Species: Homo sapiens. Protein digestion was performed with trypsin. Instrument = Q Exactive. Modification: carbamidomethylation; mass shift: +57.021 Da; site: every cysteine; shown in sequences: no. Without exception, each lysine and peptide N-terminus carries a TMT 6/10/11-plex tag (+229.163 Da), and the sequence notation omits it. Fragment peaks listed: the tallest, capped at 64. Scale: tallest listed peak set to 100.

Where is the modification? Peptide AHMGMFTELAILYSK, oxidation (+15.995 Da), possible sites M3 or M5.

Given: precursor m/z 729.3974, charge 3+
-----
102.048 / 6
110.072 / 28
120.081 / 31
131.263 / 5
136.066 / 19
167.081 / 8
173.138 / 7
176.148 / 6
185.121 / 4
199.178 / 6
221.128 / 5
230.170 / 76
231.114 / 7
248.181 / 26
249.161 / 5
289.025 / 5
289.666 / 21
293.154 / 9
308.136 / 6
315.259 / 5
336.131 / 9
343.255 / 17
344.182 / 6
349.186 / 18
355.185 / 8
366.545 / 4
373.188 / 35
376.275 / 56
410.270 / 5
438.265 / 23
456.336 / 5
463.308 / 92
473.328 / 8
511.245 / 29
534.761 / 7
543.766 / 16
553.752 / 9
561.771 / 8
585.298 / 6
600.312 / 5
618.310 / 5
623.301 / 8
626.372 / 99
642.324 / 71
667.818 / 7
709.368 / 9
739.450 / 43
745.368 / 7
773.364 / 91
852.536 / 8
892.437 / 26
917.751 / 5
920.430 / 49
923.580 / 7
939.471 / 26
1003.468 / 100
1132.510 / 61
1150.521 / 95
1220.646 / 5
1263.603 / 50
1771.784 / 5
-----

It is M3, and not M5, that fits b_3^2 at 293.154, b_3 at 585.298 and b_4 at 642.324. Site: M3. Peptide: AHM[+15.9949]GMFTELAILYSK.

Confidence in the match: 99%
Fragment matches: 376.275 is y_1, 463.308 is y_2, 626.372 is y_3, 739.450 is y_4, 852.536 is y_5, 923.580 is y_6, 438.265 is b_2, 585.298 is b_3, 293.154 is b_3^2, 642.324 is b_4, 773.364 is b_5, 920.430 is b_6, 511.245 is b_7^2, 1150.521 is b_8, 1263.603 is b_9, 667.818 is b_10^2, 709.368 is b_5-CH4SO, 1003.468 is b_7-H2O, 1132.510 is b_8-H2O, 623.301 is b_9-H2O^2, 410.270 is a_2, 745.368 is a_5, 892.437 is a_6, 344.182 is internal-TEL, 110.072 is immonium H, 120.081 is immonium F, 230.170 is whole tag